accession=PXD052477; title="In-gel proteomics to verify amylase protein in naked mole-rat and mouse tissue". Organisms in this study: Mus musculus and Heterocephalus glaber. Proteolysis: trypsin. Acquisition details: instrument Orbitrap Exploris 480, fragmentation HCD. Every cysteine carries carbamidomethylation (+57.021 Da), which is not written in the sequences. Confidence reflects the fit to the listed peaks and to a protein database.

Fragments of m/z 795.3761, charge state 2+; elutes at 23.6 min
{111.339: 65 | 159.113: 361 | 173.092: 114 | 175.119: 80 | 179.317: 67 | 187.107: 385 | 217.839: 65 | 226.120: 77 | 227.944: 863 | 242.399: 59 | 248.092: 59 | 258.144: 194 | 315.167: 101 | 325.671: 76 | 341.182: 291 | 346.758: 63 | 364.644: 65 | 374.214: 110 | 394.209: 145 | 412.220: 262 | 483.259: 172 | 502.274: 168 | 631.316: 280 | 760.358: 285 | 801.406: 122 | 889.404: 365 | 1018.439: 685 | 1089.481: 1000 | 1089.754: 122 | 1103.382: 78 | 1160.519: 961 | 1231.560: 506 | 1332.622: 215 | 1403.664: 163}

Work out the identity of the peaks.
* 175.119 = y1 +R
* 374.214 = y3 +QA
* 502.274 = y4 +Q
* 631.316 = y5 +E
* 760.358 = y6 +E
* 889.404 = y7 +E
* 1018.439 = y8 +E
* 1089.481 = y9 +A
* 1160.519 = y10 +A
* 1231.560 = y11 +A
* 1332.622 = y12 +T
* 1403.664 = y13 +A
* 187.107 = b2 +SV
* 258.144 = b3 +A
* 341.182 = b4-H2O
* 412.220 = b5-H2O
* 483.259 = b6-H2O
* 159.113 = a2
* 173.092 = int AT
* 315.167 = int ATAA

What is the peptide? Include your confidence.
  SVATAAAEEEEQQAR 0.99

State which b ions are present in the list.
b2 and b3.

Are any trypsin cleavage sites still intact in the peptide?
None.

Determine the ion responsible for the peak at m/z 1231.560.
The ion y11 gives the peak at m/z 1231.560; it corresponds to the last 11 residues (AAAEEEEQQAR), charge 1+.